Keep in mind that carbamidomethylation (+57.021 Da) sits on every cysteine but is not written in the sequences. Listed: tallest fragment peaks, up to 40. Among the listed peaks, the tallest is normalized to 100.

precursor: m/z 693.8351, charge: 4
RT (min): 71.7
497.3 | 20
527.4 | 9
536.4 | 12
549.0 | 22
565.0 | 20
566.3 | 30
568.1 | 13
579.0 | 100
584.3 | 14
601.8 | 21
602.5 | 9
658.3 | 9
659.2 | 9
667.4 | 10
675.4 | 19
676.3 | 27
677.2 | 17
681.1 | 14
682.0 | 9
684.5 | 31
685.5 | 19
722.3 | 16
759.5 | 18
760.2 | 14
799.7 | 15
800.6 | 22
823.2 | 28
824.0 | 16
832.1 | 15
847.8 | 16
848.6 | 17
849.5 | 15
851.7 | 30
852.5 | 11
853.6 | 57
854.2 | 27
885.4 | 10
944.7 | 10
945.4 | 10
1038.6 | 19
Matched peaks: y4 497.3; y5 584.3; y15 2+ 823.2; y16 2+ 851.7; y17 2+ 944.7; y23 3+ 853.6; b8 885.4; b9 2+ 536.4; b10 2+ 565.0; b19 2+ 1038.6; y5-H2O 566.3
Call: TITRPNDSWGPNDGSDKYALSPPQR
Confidence: probable
Alternative assignments: nothing close
Mods: none; Formula: C119H182N36O41; Theoretical neutral mass: 2771.3263 Da; Bond coverage: 7 of 24; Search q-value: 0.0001; Observed mass: 2771.311 Da; Stretches of unproven order: T1-I2, T3-S8, P11-A19, P22-R25

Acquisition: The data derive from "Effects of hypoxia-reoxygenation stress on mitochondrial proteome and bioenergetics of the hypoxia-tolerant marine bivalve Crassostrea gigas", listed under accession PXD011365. The biological source of the sample is Magallana gigas. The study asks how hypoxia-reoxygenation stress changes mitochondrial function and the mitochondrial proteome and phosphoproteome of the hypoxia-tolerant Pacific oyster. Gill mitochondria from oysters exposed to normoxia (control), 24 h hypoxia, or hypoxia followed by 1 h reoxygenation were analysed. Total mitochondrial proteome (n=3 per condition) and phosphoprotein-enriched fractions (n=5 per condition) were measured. Sample conditions: material: gill mitochondria; extract: phosphoprotein-enriched mitochondrial proteins. The peptides come from proteins digested with trypsin. Fragmentation was done with CID. Fragments were measured at unit resolution, so match them within 0.5 m/z.